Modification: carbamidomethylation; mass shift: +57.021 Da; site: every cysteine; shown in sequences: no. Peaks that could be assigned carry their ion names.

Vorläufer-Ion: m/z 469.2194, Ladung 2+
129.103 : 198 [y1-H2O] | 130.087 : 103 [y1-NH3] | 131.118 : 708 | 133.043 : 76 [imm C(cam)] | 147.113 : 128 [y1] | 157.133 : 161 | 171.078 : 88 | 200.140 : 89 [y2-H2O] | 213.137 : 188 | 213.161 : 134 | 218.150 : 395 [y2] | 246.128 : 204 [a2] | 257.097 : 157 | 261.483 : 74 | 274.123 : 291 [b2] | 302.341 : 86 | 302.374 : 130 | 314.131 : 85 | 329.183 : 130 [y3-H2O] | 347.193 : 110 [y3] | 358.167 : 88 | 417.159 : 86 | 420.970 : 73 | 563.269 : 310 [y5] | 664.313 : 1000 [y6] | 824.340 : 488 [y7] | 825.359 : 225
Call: LCTSEEAK
Chance of being right: 0.99
Elemental formula: C37H64N10O16S
Cleavages seen: 6 of 7
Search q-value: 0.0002
Protein match: Sorting assembly machinery 37 kDa subunit (SAM37, P50110)
Observed mass: 936.424 Da
Residues the ladder does not order: S4-E5

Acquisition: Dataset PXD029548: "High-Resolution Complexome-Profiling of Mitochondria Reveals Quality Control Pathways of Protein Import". Source species: Saccharomyces cerevisiae. Sample conditions: material: isolated mitochondria; extract: digitonin-solubilised protein complexes, blue native gel slice; fraction: gel slice 113. Proteins were cut into peptides with trypsin. Tandem mass spectra were obtained on Orbitrap Exploris 480.